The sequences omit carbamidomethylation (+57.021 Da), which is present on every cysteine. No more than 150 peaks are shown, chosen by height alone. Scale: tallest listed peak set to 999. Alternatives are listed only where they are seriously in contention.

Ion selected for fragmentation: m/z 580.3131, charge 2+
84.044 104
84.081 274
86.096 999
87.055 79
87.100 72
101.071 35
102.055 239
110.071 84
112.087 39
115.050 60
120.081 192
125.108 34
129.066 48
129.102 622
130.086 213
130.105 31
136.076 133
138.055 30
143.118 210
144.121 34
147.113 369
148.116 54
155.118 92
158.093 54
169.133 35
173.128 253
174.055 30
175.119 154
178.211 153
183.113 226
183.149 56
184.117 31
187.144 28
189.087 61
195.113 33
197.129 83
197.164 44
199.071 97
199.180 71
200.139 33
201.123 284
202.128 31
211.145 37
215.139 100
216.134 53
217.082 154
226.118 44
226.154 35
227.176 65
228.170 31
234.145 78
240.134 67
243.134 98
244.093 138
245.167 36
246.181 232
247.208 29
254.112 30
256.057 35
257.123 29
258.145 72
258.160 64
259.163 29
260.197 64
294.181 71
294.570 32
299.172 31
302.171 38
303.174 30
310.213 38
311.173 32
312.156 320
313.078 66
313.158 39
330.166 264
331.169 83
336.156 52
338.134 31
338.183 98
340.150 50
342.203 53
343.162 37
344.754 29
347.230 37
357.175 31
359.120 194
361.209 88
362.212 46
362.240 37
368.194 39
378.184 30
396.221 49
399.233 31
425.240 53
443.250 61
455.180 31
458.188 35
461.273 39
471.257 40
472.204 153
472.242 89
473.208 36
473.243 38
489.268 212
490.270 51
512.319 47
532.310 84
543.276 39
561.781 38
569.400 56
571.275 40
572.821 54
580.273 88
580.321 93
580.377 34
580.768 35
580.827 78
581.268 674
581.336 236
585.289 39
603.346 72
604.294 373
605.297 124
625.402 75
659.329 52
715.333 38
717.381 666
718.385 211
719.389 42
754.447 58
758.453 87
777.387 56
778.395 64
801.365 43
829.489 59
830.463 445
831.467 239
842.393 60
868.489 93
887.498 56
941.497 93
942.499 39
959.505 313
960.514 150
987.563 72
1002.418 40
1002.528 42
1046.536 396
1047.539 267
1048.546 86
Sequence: [Acetyl]-SSLINLIDSR
Estimated confidence: 0.90
Chemical formula: C49H86N14O18
Precursor error: -11.0 ppm
Neutral mass: 1158.612 Da
Matched peaks: L/I immonium = 86.10; N immonium = 87.06; L/I immonium isotope = 87.10; a1 = 102.06; R-NH3 immonium = 112.09; y1-NH3 = 158.09; y1 = 175.12; a2 = 189.09; b2-H2O = 199.07; b2 = 217.08; b3-H2O = 312.16; b3-H2O isotope = 313.16; b3 = 330.17; b3 isotope = 331.17; int. LID = 342.20; b4-H2O = 425.24; b4 = 443.25; prec²⁺ = 580.32; prec²⁺ isotope = 580.83; y5 = 603.35

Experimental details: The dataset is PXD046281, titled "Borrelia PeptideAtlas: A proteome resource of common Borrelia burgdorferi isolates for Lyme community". Derived from Borreliella burgdorferi. The sample: run type: fraction series; strain: B31-5A4; extract: total proteome, high pH reversed-phase fractionation; fraction: fraction 8.